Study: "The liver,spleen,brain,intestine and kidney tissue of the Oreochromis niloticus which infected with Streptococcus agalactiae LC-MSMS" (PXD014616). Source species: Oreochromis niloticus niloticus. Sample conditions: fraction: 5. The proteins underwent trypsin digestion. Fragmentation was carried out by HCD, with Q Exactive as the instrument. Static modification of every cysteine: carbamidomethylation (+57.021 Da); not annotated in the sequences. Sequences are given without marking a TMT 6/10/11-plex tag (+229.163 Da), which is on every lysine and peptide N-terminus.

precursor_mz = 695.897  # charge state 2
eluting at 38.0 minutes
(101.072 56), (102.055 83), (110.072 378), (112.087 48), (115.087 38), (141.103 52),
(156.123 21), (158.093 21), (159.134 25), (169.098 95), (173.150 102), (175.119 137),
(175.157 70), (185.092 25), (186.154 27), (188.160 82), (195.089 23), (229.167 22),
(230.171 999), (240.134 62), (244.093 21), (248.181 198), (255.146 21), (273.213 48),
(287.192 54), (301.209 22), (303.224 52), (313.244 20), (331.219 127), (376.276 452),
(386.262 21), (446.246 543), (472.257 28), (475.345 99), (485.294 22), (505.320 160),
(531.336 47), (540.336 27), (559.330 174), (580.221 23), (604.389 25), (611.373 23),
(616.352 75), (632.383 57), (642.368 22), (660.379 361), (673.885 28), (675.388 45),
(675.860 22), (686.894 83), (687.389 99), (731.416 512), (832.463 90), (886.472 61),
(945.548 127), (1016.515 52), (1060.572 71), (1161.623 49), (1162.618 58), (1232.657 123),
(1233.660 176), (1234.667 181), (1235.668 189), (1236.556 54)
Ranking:
- TDLTPEEK, very high
Elemental formula: C55[13C]8H105N11[15N]2O21; Explained intensity: 59%; Bonds covered: 6 of 7; Protein: Utrophin (utrn, A0A669DXU1); Location: 2233-2240
Peaks accounted for:
102.06  Imm-E
230.17  whole tag
303.22  a(1)
331.22  b(1)
376.28  y(1)
446.25  b(2)
505.32  y(2)
531.34  a(3)
559.33  b(3)
616.35  y(3)-H2O
632.38  a(4)
642.37  b(4)-H2O
660.38  b(4)
686.89  precursor-H2O^2+
687.39  precursor-NH3^2+
731.42  y(4)
832.46  y(5)
886.47  b(6)
945.55  y(6)
1060.57  y(7)